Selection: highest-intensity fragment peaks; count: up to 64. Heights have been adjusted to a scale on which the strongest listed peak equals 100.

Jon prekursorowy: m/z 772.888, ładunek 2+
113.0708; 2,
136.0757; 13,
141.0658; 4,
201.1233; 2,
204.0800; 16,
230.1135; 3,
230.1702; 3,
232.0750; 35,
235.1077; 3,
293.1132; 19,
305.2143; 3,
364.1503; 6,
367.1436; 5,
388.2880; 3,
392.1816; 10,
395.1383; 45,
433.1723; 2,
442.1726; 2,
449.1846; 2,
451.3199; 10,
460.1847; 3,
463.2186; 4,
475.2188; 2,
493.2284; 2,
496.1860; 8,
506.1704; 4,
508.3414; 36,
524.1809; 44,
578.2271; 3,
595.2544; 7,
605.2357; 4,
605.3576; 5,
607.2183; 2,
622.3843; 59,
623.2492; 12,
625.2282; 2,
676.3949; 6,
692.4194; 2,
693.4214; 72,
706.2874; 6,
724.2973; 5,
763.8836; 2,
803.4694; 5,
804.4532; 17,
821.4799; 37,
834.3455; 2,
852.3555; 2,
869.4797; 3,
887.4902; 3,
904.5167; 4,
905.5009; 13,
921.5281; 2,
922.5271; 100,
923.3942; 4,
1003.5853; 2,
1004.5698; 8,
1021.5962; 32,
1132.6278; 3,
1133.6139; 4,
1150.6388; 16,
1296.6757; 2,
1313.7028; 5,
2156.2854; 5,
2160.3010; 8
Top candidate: C[+57.0215]AYEVTQANGK[+304.2071] (confident, 99%)
Chemical formula: C59[13C]7H106N16[15N]2O22S
Calculated monoisotopic mass: 1543.7625 Da
Bonds covered: 9 of 10
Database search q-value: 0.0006
Source protein: Syntaxin-binding protein 1 (Stxbp1, P61765)
Residues: 552-562
Taxon: Rattus norvegicus
Observed mass: 1543.761 Da
Assignments: 136.0757 (immonium Y), 201.1233 (VT internal), 204.0800 (a2), 230.1135 (TQ internal), 232.0750 (b2), 235.1077 (AY internal), 293.1132 (YE internal), 305.2143 (whole tag), 364.1503 (AYE internal), 367.1436 (a3), 392.1816 (YEV internal), 395.1383 (b3), 451.3199 (y1), 463.2186 (AYEV internal), 493.2284 (YEVT internal), 496.1860 (a4), 506.1704 (b4-H2O), 508.3414 (y2), 524.1809 (b4), 595.2544 (a5), 605.2357 (b5-H2O), 605.3576 (y3-NH3), 622.3843 (y3), 623.2492 (b5), 676.3949 (y4-NH3), 693.4214 (y4), 706.2874 (b6-H2O), 724.2973 (b6), 763.8836 (precursor-H2O^2), 804.4532 (y5-NH3), 821.4799 (y5), 834.3455 (b7-H2O), 852.3555 (b7), 904.5167 (y6-H2O), 905.5009 (y6-NH3), 922.5271 (y6), 923.3942 (b8), 1003.5853 (y7-H2O), 1004.5698 (y7-NH3), 1021.5962 (y7), 1132.6278 (y8-H2O), 1133.6139 (y8-NH3), 1150.6388 (y8), 1296.6757 (y9-NH3), 1313.7028 (y9)

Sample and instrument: The analysed material came from Rattus norvegicus. Recorded for this sample: material: hippocampus; time: young adult (8 weeks old at start); tmt mix: ethanol gavage and water gavage rats; fraction: 12. Protease for the digest: trypsin. Acquired on Q Exactive HF.